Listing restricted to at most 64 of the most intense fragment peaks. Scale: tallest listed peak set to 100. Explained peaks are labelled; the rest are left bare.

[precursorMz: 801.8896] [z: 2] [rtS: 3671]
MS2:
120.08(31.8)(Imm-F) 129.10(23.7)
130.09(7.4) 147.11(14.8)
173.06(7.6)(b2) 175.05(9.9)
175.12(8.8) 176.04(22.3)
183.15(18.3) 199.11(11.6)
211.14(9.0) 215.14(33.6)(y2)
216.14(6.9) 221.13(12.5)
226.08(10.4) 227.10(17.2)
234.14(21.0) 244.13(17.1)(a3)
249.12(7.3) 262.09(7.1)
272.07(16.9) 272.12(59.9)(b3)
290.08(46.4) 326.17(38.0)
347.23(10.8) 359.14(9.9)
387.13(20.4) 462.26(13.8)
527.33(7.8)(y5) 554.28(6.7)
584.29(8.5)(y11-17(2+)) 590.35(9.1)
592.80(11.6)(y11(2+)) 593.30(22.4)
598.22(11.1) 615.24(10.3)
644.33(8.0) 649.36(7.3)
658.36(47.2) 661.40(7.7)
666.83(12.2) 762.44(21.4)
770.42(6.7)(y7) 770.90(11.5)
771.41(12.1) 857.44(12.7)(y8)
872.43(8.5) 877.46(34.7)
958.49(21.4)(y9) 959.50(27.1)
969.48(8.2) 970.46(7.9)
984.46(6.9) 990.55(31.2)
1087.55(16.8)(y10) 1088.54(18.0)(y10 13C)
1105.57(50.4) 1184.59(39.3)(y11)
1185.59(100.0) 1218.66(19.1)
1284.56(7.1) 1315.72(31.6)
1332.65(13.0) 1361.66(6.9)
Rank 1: DGVFPETSNEGRVPV
Probability correct: 99%
Formula: C69H107N19O25
Precursor mass error: -2.4 ppm
Share of listed intensity explained: 24%
Backbone bonds with an ion: 9 of 14
Source protein: Photosystem I reaction center subunit II (psaD, A0A6B7ILQ9)
Residues: 99-113
Precursor neutral mass: 1601.765 Da
Specificity: one end was not made by the enzyme

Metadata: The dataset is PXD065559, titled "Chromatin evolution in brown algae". Recorded for this sample: organism: Undaria pinnatifida; medium: Provasoli enriched seawater; extract: acid-extracted histones, in-gel trypsin digest; method: Orbitrap Astral, data-dependent acquisition. Digestion was done with trypsin. Fragmentation | HCD.